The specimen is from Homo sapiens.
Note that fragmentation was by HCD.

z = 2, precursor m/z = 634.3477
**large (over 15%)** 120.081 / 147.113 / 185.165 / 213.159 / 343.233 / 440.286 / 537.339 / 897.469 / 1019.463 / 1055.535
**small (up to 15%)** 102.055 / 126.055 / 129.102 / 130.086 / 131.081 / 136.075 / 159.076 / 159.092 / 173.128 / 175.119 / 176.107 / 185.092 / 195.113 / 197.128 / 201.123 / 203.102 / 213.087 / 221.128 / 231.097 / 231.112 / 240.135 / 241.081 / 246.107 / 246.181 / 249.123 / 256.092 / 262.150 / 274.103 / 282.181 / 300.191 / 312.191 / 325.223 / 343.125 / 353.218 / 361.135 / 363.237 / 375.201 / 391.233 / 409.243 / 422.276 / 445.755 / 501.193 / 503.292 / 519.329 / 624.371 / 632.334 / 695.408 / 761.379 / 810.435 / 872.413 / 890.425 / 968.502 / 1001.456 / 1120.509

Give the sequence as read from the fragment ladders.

Precursor: m/z 634.3477; charge: 2+; neutral mass: 1266.681 Da.

y fragments, read from the C-terminus, starting with one water and one proton (19.018):
y1 147.113: +128.095 = K
y2 246.181: +99.068 = V
y3 343.233: +97.052 = P
y4 440.286: +97.053 = P
y5 537.339: +97.053 = P
y6 624.371: +87.032 = S
y7 695.408: +71.037 = A
y8 810.435: +115.027 = D
y9 897.469: +87.034 = S
y10 968.502: +71.033 = A
y11 1055.535: +87.033 = S
MH+ minus the last y ion: 212.15 = maybe L/I + V; order not shown

The b ions, taken from the N-terminus, build up from a proton (1.007):
b2 213.159: +212.152 = maybe L/I + V; order not shown
b3 300.191: +87.032 = S

Result: [gap 212.152]SASDASPPPVK, incomplete where a mass is shown.

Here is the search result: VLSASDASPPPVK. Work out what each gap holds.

212.152 Da is VL, whose residues add up to 212.152.
Whole peptide: calculated 1266.682 Da, measured 1266.681.

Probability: 99%
Matched peaks: 129.102 = y1-H2O, 130.086 = y1-NH3, 131.081 = internal SA-CO, 147.113 = y1, 159.076 = internal SA, 173.128 = internal LS-CO, 185.092 = internal SP, 185.165 = a2, 195.113 = internal PP, 197.128 = internal PV, 201.123 = internal LS, 213.159 = b2, 246.107 = internal SAS, 246.181 = y2, 256.092 = internal ASD-H2O, 274.103 = internal ASD, 282.181 = b3-H2O, 300.191 = b3, 325.223 = y3-H2O, 343.233 = y3, 353.218 = b4-H2O, 361.135 = internal SASD, 391.233 = internal PPPV, 422.276 = y4-H2O, 440.286 = y4, 537.339 = y5, 624.371 = y6, 695.408 = y7, 810.435 = y8, 897.469 = y9, 968.502 = y10, 1055.535 = y11